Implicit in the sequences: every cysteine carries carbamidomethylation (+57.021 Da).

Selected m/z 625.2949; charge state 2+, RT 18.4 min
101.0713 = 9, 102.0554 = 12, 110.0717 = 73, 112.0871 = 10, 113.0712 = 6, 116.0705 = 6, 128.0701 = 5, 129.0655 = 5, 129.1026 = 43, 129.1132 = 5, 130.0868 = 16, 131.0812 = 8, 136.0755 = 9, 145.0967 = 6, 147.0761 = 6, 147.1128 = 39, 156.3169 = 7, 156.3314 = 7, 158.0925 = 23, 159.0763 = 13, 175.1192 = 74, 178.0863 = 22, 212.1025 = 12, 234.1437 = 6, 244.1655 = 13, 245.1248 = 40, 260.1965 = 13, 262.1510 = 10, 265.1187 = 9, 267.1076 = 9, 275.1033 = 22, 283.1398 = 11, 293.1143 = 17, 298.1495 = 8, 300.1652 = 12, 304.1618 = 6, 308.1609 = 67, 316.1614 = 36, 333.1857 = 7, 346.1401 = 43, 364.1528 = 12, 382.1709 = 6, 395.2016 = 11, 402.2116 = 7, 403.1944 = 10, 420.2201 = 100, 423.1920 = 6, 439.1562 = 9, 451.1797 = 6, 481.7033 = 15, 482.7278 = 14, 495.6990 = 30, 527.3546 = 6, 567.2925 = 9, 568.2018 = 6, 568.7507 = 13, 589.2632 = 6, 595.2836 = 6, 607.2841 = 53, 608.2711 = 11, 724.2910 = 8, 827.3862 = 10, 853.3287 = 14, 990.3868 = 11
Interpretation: IGDHDADEHIK (99%)
Precursor error: +1.4 ppm | Share of listed intensity explained: 29% | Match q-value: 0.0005 | Protein match: Phospholipid/glycerol acyltransferase domain-containing protein (acl-5, Q21812) | Protein positions: 500-510 | Protein's organism: Caenorhabditis elegans | Measured neutral mass: 1248.575 Da | Order taken from the database: G2-D3, D5-D7
Peak identities: y1 at 147.1128, y2 at 260.1965, y7 at 827.3862, y8(2+) at 482.7278, y10(2+) at 568.7507, b4 at 423.1920, b7 at 724.2910, b8 at 853.3287, b9 at 990.3868, b9(2+) at 495.6990, y1-H2O at 129.1026, y1-NH3 at 130.0868, a4 at 395.2016, DHDA internal at 439.1562, imm. E at 102.0554, imm. H at 110.0717

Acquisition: The study covers Caenorhabditis elegans and Homo sapiens. Digestion protease: trypsin. How were the spectra acquired? On Q Exactive HF, using HCD.